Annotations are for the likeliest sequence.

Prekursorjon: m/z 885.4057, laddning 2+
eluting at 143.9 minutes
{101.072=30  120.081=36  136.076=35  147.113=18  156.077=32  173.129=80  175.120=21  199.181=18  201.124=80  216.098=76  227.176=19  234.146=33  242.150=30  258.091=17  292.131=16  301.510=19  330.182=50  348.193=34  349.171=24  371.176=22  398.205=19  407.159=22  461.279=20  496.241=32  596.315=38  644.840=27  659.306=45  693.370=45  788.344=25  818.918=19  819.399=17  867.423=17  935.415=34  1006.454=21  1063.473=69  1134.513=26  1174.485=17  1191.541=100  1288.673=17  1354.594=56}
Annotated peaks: 147.113 = y1 | 234.146 = y2 | 349.171 = y3 | 496.241 = y4 | 659.306 = y5 | 788.344 = y6 | 935.415 = y7 | 1006.454 = y8 | 1063.473 = y9 | 1134.513 = y10 | 1191.541 = y11 | 1354.594 = y12 | 201.124 = b2 | 398.205 = b4-H2O | 173.129 = a2 | 216.098 = SQ internal | 292.131 = QY internal | 101.072 = imm. Q | 120.081 = imm. F | 136.076 = imm. Y
Candidates:
1. SLSQYGAGAFEYFDSK, 99%
Modified residues: none
Calculated monoisotopic mass: 1768.7944 Da
Precursor mass error: +1.4 ppm
Matched intensity: 63%
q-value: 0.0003
Species: Gallus gallus
Order not fixed by the main ion series: S1-L2, S3-Q4

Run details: Conditions of this sample: organism: Gallus gallus; fraction: high-pH fraction 7. Digestion enzyme: trypsin. Which instrument and fragmentation? Q Exactive and HCD.